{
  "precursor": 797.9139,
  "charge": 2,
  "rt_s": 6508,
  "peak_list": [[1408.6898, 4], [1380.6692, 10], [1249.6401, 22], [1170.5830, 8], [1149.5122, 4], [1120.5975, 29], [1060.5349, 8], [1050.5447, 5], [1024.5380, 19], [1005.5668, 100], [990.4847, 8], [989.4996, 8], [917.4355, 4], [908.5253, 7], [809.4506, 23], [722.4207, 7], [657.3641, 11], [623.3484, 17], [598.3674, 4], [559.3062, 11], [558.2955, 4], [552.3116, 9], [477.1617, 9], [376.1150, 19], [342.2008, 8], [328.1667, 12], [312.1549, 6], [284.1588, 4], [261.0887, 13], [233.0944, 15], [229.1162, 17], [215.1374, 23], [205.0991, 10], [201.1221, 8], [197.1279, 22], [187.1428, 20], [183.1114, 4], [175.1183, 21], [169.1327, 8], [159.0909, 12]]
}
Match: LTMEDPVSVAYITR, confident
Theoretical neutral mass: 1593.8072 Da; Backbone bonds with an ion: 10 of 13; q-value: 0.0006; Order taken from the database: L1-T2, Y11-T13
What each peak is: 1005.5668 y9, 1120.5975 y10, 215.1374 b2, 809.4506 y7, 1249.6401 y11, 197.1279 b2-H2O, 175.1183 y1, 187.1428 a2, 376.1150 int(MED), 623.3484 y5, 233.0944 int(TM), 261.0887 int(ME), 328.1667 b3-H2O, 205.0991 int(TM-CO), 1380.6692 y12, 477.1617 int(TMED), 552.3116 y4, 722.4207 y6, 908.5253 y8, 312.1549 int(DPV), 284.1588 int(PVS)

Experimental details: Enzyme used for proteolysis: trypsin. Measurements were performed with Q Exactive as the instrument.